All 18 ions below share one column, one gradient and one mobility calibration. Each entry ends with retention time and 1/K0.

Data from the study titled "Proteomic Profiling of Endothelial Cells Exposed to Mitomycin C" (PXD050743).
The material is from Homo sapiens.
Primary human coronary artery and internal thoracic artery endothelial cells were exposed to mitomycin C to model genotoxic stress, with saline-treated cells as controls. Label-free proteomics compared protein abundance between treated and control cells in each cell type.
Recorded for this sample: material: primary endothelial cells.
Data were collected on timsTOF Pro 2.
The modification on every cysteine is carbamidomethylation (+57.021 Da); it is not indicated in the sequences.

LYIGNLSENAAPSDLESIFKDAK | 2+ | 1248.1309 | 55.4 min | 1.353
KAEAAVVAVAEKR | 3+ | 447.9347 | 10.8 min | 0.805
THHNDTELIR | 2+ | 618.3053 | 7.8 min | 0.914
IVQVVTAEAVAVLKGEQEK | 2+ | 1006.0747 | 46.0 min | 1.327
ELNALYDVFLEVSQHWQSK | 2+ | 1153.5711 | 62.5 min | 1.332
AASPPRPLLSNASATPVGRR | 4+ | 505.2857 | 18.2 min | 0.842
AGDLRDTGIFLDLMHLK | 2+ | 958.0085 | 56.5 min | 1.169
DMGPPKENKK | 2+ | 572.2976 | 5.8 min | 0.890
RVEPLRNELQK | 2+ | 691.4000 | 10.5 min | 0.995
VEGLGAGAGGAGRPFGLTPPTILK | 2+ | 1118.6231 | 48.6 min | 1.317
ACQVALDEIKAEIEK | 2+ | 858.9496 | 36.2 min | 1.112
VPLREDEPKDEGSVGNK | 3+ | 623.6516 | 9.2 min | 0.877
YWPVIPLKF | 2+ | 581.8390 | 60.8 min | 0.870
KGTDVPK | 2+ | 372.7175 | 3.5 min | 0.719
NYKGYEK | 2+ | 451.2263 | 5.5 min | 0.816
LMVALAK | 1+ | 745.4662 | 17.7 min | 1.056
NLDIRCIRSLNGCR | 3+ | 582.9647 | 25.9 min | 0.815
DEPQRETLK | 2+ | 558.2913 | 6.1 min | 0.856